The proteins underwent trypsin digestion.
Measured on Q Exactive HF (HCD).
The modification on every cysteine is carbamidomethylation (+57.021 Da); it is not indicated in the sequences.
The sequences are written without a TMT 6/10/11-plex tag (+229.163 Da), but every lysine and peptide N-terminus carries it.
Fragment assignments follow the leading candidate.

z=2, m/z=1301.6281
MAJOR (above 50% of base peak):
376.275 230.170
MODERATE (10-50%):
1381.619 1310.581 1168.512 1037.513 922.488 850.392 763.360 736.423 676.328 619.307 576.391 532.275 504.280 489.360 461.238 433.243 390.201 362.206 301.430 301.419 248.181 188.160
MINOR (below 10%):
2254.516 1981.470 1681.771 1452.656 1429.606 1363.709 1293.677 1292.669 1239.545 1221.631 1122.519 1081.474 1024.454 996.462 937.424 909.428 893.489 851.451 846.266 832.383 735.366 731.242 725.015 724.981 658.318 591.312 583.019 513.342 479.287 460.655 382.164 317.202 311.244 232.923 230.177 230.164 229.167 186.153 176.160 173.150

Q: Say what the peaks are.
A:
376.275: y1
489.360: y2
576.391: y3
736.423: y4
851.451: y5
922.488: y6
1037.513: y7
1221.631: y9
1292.669: y10
1363.709: y11
390.201: b1
461.238: b2
532.275: b3
619.307: b4
676.328: b5
763.360: b6
850.392: b7
937.424: b8
1024.454: b9
1081.474: b10
1168.512: b11
1239.545: b12
1310.581: b13
1381.619: b14
1452.656: b15
658.318: b5-H2O
832.383: b7-H2O
362.206: a1
433.243: a2
504.280: a3
591.312: a4
735.366: a6
909.428: a8
996.462: a9
230.170: intact tag
1293.677: y10 13C

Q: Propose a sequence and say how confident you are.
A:
1. CAASGSSSSGSAAAALDADCSLK (confidence 99%)